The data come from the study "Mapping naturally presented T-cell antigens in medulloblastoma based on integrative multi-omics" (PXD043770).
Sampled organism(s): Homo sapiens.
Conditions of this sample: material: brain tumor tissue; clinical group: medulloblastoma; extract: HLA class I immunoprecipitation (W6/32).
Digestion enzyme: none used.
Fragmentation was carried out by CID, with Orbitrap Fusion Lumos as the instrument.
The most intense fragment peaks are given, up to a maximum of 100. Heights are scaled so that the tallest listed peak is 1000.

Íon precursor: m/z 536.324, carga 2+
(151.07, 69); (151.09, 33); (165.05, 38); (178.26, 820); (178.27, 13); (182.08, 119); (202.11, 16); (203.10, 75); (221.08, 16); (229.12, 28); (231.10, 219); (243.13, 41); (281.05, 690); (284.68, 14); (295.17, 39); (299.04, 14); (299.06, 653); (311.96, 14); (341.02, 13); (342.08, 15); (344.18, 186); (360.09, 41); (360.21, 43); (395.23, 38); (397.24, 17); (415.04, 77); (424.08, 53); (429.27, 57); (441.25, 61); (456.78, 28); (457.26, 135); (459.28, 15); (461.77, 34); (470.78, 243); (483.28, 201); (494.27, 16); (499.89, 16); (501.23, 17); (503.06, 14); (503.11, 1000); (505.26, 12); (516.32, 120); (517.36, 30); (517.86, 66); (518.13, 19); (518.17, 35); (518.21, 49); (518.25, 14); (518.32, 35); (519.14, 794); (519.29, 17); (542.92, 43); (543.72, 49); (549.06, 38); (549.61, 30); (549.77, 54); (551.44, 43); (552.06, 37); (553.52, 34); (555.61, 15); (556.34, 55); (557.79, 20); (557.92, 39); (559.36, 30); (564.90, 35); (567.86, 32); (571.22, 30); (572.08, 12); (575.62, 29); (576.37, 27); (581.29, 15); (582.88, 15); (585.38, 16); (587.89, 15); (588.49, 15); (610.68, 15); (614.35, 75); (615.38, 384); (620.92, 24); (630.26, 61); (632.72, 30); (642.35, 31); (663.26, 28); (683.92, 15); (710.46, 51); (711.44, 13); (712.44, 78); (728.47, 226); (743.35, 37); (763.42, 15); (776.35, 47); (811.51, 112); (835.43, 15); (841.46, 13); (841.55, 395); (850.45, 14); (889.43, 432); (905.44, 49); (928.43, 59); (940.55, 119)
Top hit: TELIVRVEL (99%)
Modified residues: none | Chemical formula: C48H86N12O15 | Calculated monoisotopic mass: 1070.6336 Da | Backbone bonds with an ion: 7 of 8 | Observed mass: 1070.633 Da | Residues whose order the peaks leave open: T1-E2
Ion assignments:
ion	m/z
y3	360.21
y4	516.32
y5	615.38
y6	728.47
y7	841.55
b2	231.10
b3	344.18
b4	457.26
b5	556.34
b6	712.44
b7	811.51
b8	940.55
b8++	470.78
y2-H2O	243.13
y6-H2O	710.46
y6-NH3	711.44
b8-H2O++	461.77
a2	203.10
a4	429.27